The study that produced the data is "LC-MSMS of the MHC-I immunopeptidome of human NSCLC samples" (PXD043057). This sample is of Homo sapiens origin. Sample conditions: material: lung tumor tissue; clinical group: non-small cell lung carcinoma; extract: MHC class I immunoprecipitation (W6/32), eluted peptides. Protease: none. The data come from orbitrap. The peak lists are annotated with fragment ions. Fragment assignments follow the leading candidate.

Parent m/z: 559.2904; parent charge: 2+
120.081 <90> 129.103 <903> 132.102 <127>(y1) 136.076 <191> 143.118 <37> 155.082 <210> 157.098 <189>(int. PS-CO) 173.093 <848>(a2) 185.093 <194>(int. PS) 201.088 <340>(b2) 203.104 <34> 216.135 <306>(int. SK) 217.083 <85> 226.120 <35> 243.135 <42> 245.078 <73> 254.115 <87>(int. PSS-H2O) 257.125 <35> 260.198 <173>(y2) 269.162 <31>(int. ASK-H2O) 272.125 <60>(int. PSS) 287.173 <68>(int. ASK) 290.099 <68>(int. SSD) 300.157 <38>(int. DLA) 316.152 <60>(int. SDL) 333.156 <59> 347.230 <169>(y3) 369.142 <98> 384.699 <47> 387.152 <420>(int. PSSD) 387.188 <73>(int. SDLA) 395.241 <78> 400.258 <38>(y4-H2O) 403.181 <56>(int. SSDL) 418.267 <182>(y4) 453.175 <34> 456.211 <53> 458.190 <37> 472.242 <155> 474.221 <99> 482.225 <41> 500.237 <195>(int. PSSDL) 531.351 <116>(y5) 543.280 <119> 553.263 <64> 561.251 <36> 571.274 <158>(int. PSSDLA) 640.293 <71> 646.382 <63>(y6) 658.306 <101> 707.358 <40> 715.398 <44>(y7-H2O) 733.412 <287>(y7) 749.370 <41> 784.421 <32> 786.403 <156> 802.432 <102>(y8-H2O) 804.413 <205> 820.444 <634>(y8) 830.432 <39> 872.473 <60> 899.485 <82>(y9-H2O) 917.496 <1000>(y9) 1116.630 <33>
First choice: AEPSSDLASKL, very strong
Mods: none | Calculated monoisotopic mass: 1116.5663 Da | Mass error: -0.0 ppm | Intensity explained: 64% | From protein: Ribosome-binding protein 1 (RRBP1, Q9P2E9) | Residues: 1104-1114 | Species: Homo sapiens | Neutral mass: 1116.566 Da | Stretches of unproven order: A1-E2